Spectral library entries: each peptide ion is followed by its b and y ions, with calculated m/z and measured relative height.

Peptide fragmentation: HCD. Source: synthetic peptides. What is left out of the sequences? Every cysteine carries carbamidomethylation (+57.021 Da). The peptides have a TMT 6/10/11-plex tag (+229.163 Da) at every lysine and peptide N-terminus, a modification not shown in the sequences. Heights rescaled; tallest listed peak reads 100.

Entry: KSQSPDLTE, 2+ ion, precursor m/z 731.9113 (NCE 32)
1214.7145	2 (b7)
1101.6305	4 (b6)
889.5507	6 (b4)
802.5187	3 (b3)
674.4601	1 (b2)
658.3847	26 (b8++)
607.8609	31 (b7++)
587.4281	3 (b1)
574.2719	4 (y5)
551.3188	100 (b6++)
445.2790	12 (b4++)
249.1081	6 (y2)
148.0604	2 (y1)

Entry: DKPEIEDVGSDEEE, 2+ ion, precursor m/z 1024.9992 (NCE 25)
1384.7725	9 (b8)
1347.5435	4 (y12)
1285.7040	16 (b7)
1170.6770	9 (b6)
1041.6345	14 (b5)
1008.3640	5 (y9)
951.4727	84 (b13++)
928.5504	10 (b4)
886.9514	55 (b12++)
879.3214	6 (y8)
822.4301	98 (b11++)
764.9166	22 (b10++)
764.2945	28 (y7)
721.4006	19 (b9++)
702.4550	23 (b2)
692.8898	51 (b8++)
665.2261	13 (y6)
643.3557	100 (b7++)
608.2046	2 (y5)
345.1971	75 (b1)
277.1030	6 (y2)
148.0604	2 (y1)

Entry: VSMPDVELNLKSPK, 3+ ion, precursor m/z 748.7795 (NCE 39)
1386.8721	3 (y8)
1257.8295	3 (y7)
1214.6288	7 (b9)
1144.7454	8 (y6)
1100.5859	5 (b8)
1030.7025	7 (y5)
987.5018	25 (b7)
958.5500	23 (y13++)
917.6184	18 (y4)
915.0340	10 (y12++)
886.5051	11 (b12++)
858.4592	13 (b6)
849.5137	54 (y11++)
842.9890	25 (b11++)
800.9874	3 (y10++)
759.3909	64 (b5)
743.4739	56 (y9++)
693.9397	13 (y8++)
629.4184	34 (y7++)
572.8763	23 (y6++)
560.3605	57 (y3)
547.3112	71 (b3)
515.8549	20 (y5++)
473.3285	100 (y2)
459.3128	20 (y4++)
416.2707	74 (b2)
376.2757	36 (y1)
329.2386	69 (b1)

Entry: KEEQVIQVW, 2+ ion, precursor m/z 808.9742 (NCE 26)
1412.8513	1 (b8)
1313.7830	6 (b7)
1185.7244	13 (b6)
1072.6403	8 (b5)
973.5718	3 (b4)
845.5133	2 (b3)
706.9293	68 (b8++)
657.3951	100 (b7++)
593.3658	25 (b6++)
536.8238	15 (b5++)
487.2896	4 (b4++)
432.2242	2 (y3)
304.1656	4 (y2)
205.0972	4 (y1)